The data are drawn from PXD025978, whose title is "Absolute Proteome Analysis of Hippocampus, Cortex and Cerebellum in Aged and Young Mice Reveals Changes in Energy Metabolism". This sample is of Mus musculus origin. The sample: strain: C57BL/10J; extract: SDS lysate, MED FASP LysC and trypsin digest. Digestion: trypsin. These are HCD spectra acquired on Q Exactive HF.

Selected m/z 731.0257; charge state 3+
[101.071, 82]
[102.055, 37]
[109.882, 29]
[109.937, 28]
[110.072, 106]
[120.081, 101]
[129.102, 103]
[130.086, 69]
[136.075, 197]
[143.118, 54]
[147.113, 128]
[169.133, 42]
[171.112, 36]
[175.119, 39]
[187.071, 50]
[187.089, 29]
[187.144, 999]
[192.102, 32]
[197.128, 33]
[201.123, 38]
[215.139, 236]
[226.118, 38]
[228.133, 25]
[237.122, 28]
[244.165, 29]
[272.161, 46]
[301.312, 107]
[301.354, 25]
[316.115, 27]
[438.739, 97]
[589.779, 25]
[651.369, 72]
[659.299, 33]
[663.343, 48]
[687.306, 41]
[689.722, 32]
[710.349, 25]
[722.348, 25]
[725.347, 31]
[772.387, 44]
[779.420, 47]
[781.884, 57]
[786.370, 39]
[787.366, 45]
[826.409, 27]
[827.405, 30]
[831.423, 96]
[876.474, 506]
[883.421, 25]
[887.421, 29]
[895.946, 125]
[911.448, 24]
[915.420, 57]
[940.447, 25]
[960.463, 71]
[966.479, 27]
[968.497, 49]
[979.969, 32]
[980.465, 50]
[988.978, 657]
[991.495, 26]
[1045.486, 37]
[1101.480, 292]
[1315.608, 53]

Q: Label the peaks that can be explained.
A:
  175.119 y1
  651.369 y5
  779.420 y6
  876.474 y7
  438.739 y7 2+
  991.495 y8
  781.884 y13 2+
  831.423 y14 2+
  895.946 y15 2+
  960.463 y16 2+
  988.978 y17 2+
  215.139 b2
  272.161 b3
  1315.608 b12
  887.421 y15-NH3 2+
  979.969 y17-H2O 2+
  980.465 y17-NH3 2+
  197.128 b2-H2O
  187.144 a2
  244.165 a3
  725.347 parent-NH3 3+
  143.118 int LG-CO
  171.112 int LG
  187.071 int GE
  201.123 int VT
  226.118 int PQ
  316.115 int GEE
  101.071 imm. Q
  102.055 imm. E
  120.081 imm. F

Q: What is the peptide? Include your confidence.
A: TLGEEVTRDQADPQCLFLR
Chance of being right: 0.90